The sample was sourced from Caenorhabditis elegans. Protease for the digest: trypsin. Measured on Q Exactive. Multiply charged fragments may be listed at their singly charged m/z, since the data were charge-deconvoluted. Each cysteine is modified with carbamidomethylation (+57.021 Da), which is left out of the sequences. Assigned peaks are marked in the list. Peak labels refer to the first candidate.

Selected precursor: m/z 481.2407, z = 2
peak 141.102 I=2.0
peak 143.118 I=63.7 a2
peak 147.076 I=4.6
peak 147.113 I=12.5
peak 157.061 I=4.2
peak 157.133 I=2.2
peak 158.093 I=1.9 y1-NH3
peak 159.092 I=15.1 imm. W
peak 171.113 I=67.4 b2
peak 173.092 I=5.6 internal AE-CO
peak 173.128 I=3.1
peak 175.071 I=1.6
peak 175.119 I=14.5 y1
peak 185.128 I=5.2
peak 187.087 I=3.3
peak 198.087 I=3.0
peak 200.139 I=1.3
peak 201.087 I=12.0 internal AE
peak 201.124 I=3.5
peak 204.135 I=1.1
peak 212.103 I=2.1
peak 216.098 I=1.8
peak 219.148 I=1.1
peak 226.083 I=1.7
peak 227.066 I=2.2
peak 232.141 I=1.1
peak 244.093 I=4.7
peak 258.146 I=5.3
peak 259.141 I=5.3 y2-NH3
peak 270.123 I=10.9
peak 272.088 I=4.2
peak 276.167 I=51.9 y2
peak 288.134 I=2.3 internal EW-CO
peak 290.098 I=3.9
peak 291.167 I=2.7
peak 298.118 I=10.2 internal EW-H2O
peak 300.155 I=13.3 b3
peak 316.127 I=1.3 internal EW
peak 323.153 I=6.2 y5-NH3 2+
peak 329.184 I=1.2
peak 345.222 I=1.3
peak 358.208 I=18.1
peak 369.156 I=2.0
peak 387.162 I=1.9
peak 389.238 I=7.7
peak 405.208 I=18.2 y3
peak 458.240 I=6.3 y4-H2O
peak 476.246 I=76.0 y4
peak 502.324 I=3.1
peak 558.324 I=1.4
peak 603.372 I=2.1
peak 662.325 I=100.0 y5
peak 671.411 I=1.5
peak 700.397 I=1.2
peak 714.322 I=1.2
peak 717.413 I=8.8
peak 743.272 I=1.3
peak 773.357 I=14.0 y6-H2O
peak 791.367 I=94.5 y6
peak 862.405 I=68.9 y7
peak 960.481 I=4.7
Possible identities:
1) VAEWAETR | confident
Mass error: +0.4 ppm
Share of listed intensity explained: 82%
Bonds covered: 7 of 7
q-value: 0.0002
Organism: Caenorhabditis elegans
Observed mass: 960.467 Da